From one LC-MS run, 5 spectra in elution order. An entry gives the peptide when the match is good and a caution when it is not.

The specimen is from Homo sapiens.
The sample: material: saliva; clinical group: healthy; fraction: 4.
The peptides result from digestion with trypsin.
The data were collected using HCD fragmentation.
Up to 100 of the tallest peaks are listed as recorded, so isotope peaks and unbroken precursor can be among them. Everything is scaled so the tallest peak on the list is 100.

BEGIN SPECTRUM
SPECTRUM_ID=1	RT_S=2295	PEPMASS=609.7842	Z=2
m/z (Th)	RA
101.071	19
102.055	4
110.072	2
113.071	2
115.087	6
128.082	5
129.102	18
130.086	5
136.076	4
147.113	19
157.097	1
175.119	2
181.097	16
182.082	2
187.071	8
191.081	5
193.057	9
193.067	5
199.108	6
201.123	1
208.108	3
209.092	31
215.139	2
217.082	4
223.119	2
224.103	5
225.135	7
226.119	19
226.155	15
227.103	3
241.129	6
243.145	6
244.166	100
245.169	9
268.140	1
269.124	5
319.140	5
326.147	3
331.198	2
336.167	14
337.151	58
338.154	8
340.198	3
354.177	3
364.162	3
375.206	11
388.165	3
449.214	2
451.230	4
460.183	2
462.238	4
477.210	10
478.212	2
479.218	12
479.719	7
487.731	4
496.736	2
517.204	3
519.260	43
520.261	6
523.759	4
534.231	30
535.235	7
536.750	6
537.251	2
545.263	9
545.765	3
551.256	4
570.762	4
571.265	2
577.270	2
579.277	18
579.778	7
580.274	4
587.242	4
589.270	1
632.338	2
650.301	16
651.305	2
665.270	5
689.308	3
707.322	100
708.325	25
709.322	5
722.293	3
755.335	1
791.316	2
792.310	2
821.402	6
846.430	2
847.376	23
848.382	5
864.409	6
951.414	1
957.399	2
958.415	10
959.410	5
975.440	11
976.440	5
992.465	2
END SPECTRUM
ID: EPQR[Deamidated]GMGSMPK, probability 99%
Theoretical neutral mass: 1217.5533 Da
Ions assigned: 244.166 y2, 707.322 y7, 337.151 b3-H2O, 519.260 y5, 209.092 b2-H2O, 708.325 y7 M+1, 847.376 y8-NH3, 101.071 Imm-Q, 226.119 int. PQ, 147.113 y1, 129.102 y1-H2O, 650.301 y6, 226.155 y2-H2O, 375.206 y3, 975.440 y9-NH3, 545.263 y10²⁺, 245.169 y2 M+1, 338.154 b3-H2O M+1, 864.409 y8, 520.261 y5 M+1, 536.750 y10-NH3²⁺, 199.108 a2, 130.086 y1-NH3, 976.440 y9-NH3 M+1, 848.382 y8-NH3 M+1, 709.322 y7 M+2, 487.731 y9-H2O²⁺, 462.238 y4, 551.256 b5-H2O, 102.055 a1, 689.308 y7-H2O, 545.765 y10²⁺ M+1, 227.103 b2, 537.251 y10-NH3²⁺ M+1, 651.305 y6 M+1, 992.465 y9, 571.265 int. PQR[Deamidated]GM, 957.399 b9-H2O, 496.736 y9²⁺

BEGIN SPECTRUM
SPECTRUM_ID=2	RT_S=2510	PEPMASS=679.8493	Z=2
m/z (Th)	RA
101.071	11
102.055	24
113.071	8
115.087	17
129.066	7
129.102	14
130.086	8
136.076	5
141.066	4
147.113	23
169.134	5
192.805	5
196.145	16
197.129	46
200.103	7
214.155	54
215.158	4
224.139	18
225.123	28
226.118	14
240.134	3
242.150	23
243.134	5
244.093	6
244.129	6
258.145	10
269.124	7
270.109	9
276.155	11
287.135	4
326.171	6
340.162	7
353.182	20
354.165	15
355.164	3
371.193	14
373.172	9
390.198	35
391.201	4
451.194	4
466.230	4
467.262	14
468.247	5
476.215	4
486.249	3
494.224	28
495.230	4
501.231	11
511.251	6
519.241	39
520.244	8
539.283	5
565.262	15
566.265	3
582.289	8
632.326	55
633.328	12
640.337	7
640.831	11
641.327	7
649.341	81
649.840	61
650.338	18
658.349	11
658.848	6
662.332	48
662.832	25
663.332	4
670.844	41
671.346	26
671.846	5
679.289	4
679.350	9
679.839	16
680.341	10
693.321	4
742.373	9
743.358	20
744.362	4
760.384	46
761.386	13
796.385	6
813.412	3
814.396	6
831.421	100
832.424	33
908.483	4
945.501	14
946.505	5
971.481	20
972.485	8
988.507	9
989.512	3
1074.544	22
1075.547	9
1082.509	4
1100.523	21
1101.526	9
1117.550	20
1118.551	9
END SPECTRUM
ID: QLER[Deamidated]AQLENEK, probability 99%
Theoretical neutral mass: 1357.6838 Da
Ions assigned: 831.421 y7, 632.326 y5, 214.155 a2, 760.384 y6, 670.844 parent-H2O²⁺, 519.241 y4, 390.198 y3, 832.424 y7 M+1, 225.123 b2-NH3, 671.346 parent-H2O²⁺ M+1, 102.055 Imm-E, 147.113 y1, 242.150 b2, 1100.523 y9-NH3, 971.481 y8-NH3, 1117.550 y9, 353.182 b3-H2O, 743.358 y6-NH3, 224.139 b2-H2O, 354.165 b3-NH3, 129.102 y1-H2O, 371.193 b3, 761.386 y6 M+1, 633.328 y5 M+1, 276.155 y2, 501.231 y4-H2O, 101.071 a1, 258.145 y2-H2O, 742.373 y6-H2O, 1101.526 y9-NH3 M+1, 373.172 y3-NH3, 988.507 y8, 1118.551 y9 M+1, 130.086 y1-NH3, 520.244 y4 M+1, 972.485 y8-NH3 M+1, 582.289 b5-NH3, 269.124 int. ER[Deamidated]-H2O, 200.103 int. AQ, 244.093 int. EN, 511.251 b4-NH3, 814.396 y7-NH3, 671.846 parent-H2O²⁺ M+2, 243.134 int. LE, 215.158 a2 M+1, 391.201 y3 M+1, 744.362 y6-NH3 M+1, 287.135 int. ER[Deamidated], 989.512 y8 M+1, 813.412 y7-H2O, 486.249 y8-NH3²⁺

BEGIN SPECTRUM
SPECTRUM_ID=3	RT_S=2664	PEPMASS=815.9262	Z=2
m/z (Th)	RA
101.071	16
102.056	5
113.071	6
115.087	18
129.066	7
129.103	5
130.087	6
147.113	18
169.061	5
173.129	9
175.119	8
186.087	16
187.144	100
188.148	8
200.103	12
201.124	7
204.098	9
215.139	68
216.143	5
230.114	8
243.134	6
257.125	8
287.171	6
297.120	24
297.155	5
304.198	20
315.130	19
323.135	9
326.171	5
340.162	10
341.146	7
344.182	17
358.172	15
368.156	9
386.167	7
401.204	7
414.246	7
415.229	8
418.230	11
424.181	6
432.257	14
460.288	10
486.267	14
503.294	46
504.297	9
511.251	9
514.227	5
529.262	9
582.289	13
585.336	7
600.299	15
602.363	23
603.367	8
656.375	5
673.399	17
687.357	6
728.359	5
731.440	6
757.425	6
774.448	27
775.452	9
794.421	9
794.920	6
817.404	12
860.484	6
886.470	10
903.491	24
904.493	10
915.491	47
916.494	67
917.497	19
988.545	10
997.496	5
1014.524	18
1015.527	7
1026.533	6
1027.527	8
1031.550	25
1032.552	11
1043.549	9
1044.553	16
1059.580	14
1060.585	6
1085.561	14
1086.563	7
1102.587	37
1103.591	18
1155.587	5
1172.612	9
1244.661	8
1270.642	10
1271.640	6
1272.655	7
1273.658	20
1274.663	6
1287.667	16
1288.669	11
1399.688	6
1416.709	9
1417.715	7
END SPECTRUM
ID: TLEGQAQETAVAQ[Deamidated]RK, probability 70%; alternatively TLEGQAQETAVAQR[Deamidated]K, probability 30%
The doubt is over which residue is modified.
Ions assigned (top candidate): 187.144 a2, 215.139 b2, 503.294 y4, 1102.587 y10, 774.448 y7, 1031.550 y9, 903.491 y8, 297.120 int. EGQ-H2O, 602.363 y5, 315.130 int. EGQ, 1103.591 y10 M+1, 1014.524 y9-NH3, 147.113 y1, 344.182 b3, 673.399 y6, 186.087 int. GQ, 1287.667 y12, 101.071 Imm-Q, 600.299 b6, 1085.561 y10-NH3, 486.267 y4-NH3, 432.257 y3, 582.289 b6-H2O, 200.103 int. QA, 1288.669 y12 M+1, 1032.552 y9 M+1, 904.493 y8 M+1, 1270.642 y12-NH3, 886.470 y8-NH3, 529.262 b5, 1416.709 y13, 511.251 b5-H2O, 504.297 y4 M+1, 775.452 y7 M+1, 603.367 y5 M+1, 257.125 int. GQA, 188.148 a2 M+1, 415.229 y3-NH3, 1015.527 y9-NH3 M+1, 1417.715 y13 M+1, 401.204 b4, 414.246 y3-H2O, 585.336 y5-NH3, 386.167 int. EGQA, 1086.563 y10-NH3 M+1, 130.087 y1-NH3, 243.134 int. LE, 757.425 y7-NH3, 1399.688 y13-NH3, 1271.640 y12-NH3 M+1, 129.103 y1-H2O, 728.359 b7, 326.171 b3-H2O, 656.375 y6-NH3, 216.143 b2 M+1, 102.056 Imm-E

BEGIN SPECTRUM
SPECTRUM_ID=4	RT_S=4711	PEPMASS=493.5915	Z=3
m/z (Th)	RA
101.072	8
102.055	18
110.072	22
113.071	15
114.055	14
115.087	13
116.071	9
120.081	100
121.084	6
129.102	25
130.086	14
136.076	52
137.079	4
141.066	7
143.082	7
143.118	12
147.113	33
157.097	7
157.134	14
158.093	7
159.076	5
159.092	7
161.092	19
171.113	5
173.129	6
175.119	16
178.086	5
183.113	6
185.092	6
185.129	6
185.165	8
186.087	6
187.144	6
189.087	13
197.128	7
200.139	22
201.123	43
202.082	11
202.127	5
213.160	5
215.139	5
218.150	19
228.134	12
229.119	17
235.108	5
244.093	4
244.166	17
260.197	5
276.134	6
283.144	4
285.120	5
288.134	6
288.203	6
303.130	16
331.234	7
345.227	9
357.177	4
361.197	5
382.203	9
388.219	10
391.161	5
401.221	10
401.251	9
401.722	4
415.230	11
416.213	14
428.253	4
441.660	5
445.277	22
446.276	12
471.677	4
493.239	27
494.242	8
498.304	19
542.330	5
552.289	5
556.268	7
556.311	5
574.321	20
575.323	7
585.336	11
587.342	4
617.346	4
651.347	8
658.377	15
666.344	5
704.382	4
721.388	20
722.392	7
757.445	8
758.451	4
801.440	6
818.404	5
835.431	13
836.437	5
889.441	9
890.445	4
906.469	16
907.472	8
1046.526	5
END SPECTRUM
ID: TSNIR[Deamidated]ANFENLAK, probability 99%
Theoretical neutral mass: 1477.7525 Da
Ions assigned: 120.081 Imm-F, 201.123 y2-NH3, 147.113 y1, 129.102 y1-H2O, 200.139 y2-H2O, 445.277 y4, 574.321 y5, 721.388 y6, 161.092 a2, 218.150 y2, 102.055 Imm-E, 303.130 b3, 906.469 y8, 130.086 y1-NH3, 416.213 b4, 189.087 b2, 835.431 y7, 388.219 a4, 889.441 y8-NH3, 907.472 y8 M+1, 331.234 y3, 722.392 y6 M+1, 556.268 b5-NH3, 575.323 y5 M+1, 121.084 Imm-F M+1, 285.120 b3-H2O, 836.437 y7 M+1, 391.161 int. NFE, 818.404 y7-NH3, 556.311 y5-H2O, 202.127 y2-NH3 M+1, 361.197 y6²⁺, 1046.526 y9-NH3, 357.177 int. ENL, 428.253 y4-NH3, 890.445 y8-NH3 M+1

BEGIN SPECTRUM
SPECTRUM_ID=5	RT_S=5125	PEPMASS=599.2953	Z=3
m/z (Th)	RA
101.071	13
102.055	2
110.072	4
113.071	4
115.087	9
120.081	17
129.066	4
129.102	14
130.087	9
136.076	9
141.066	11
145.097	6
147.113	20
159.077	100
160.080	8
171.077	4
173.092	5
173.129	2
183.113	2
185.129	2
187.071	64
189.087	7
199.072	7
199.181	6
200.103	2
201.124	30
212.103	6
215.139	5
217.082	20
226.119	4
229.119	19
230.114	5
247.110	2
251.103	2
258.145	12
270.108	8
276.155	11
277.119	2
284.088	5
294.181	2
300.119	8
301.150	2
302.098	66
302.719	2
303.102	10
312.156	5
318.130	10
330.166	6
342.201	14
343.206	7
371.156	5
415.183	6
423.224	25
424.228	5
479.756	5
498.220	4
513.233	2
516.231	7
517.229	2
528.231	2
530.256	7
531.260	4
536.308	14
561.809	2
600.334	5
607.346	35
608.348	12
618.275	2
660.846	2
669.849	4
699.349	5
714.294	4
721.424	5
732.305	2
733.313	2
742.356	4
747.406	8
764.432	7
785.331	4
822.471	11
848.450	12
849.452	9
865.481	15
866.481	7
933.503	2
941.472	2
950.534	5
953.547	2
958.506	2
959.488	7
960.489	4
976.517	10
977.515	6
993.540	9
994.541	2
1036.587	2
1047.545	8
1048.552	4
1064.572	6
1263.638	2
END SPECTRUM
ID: DADLTDTAQTR[Deamidated]ALFEK, probability 99%
Theoretical neutral mass: 1794.8636 Da
Ions assigned: 159.077 a2, 302.098 b3, 187.071 b2, 607.346 y5, 201.124 int. DL-CO, 423.224 y3, 147.113 y1, 217.082 int. TD, 229.119 int. DL, 120.081 Imm-F, 865.481 y7, 536.308 y4, 129.102 y1-H2O, 101.071 Imm-Q, 848.450 y7-NH3, 608.348 y5 M+1, 258.145 y2-H2O, 276.155 y2, 318.130 int. TDT, 303.102 b3 M+1, 976.517 y8-NH3, 849.452 y7-NH3 M+1, 130.087 y1-NH3, 993.540 y8, 300.119 int. TDT-H2O, 160.080 a2 M+1, 747.406 y6-NH3, 1047.545 y9-NH3, 764.432 y6, 189.087 int. TD-CO, 516.231 b5, 866.481 y7 M+1, 199.072 int. TD-H2O, 212.103 int. QT-H2O, 977.515 y8-NH3 M+1, 415.183 b4, 330.166 int. DLT, 1064.572 y9, 145.097 int. TA-CO, 173.092 int. TA, 230.114 int. QT, 284.088 b3-H2O, 312.156 int. DLT-H2O, 424.228 y3 M+1, 215.139 int. LT, 785.331 b8-H2O, 1048.552 y9-NH3 M+1, 714.294 b7-H2O, 498.220 b5-H2O, 200.103 int. AQ, 301.150 int. TAQ, 994.541 y8 M+1, 277.119 int. FE, 732.305 b7, 102.055 Imm-E, 733.313 b7 M+1, 185.129 int. AL